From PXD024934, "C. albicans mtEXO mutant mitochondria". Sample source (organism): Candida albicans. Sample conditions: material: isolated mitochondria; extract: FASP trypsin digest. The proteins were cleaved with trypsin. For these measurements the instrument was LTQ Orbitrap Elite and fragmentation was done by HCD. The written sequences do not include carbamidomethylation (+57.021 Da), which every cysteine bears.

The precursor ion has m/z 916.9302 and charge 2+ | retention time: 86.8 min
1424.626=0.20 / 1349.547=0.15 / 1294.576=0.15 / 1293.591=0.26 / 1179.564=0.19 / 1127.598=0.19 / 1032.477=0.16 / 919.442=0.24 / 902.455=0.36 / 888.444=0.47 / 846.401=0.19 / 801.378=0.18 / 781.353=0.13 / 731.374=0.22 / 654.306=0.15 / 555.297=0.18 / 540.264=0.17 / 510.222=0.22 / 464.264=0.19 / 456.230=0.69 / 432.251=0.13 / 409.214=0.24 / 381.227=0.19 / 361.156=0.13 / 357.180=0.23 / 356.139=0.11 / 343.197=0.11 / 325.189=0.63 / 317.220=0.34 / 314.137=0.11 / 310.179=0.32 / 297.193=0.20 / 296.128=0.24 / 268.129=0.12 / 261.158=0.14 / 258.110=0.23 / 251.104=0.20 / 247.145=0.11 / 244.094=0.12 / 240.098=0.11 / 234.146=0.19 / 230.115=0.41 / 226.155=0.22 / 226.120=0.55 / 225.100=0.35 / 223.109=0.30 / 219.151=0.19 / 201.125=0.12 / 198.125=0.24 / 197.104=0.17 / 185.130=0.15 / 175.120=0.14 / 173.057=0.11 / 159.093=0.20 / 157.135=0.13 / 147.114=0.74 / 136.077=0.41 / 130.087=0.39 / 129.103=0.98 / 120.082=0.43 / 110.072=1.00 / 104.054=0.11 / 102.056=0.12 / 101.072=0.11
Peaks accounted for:
147.114,y1 +K
317.220,y3 +GI
432.251,y4 +D
731.374,y7 +NNA
846.401,y8 +D
1032.477,y9 +W
1293.591,y11 +NF
1424.626,y12 +M
781.353,y13(2+) +H
185.130,b2 +AL
540.264,b5 +SHM
654.306,b6 +N
801.378,b7 +F
129.103,y1-H2O
130.087,y1-NH3
157.135,a2
244.094,internal-ADG
356.139,internal-SHM
357.180,internal-ADGI
104.054,Imm-M
110.072,Imm-H
120.082,Imm-F
159.093,Imm-W
Putative peptide: ALSHMNFWDNNADGIK
Certainty: almost certain
Modifications: none; Elemental formula: C80H117N23O25S; Mass error: +8.0 ppm; Explained intensity: 41%; Bond coverage: 11 of 15; Protein's organism: Candida albicans; Residues the ladder does not order: A1-L2, N10-A12, G14-I15